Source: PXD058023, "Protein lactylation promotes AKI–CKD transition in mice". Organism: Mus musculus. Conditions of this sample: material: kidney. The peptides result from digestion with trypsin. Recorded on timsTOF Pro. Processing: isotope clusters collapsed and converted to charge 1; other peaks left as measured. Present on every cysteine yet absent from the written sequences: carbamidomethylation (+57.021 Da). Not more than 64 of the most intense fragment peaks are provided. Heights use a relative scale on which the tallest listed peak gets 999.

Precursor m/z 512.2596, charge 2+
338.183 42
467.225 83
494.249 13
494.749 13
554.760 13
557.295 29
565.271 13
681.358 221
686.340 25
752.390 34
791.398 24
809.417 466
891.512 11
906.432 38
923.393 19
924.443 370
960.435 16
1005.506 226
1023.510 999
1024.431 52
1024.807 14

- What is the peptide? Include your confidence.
  VDGAK(hib)EYR [90%]

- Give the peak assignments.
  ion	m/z
y2	338.183
y3	467.225
y4	681.358
y5	752.390
y6	809.417
y7	924.443
b5	557.295
b6	686.340
y6-H2O	791.398
y7-H2O	906.432
precursor	1023.510

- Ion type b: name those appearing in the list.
  b5 and b6.

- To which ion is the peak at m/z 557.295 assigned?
  m/z 557.295 is labelled b5, which refers to the first 5 residues (VDGAK), charge 1+.

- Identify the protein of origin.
  Complement C4-B (C4b, P01029), residues 573 to 580 (shared; other genes: 3).

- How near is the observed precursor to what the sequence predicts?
  Against the calculated m/z of 512.2589, the error is +1.3 ppm.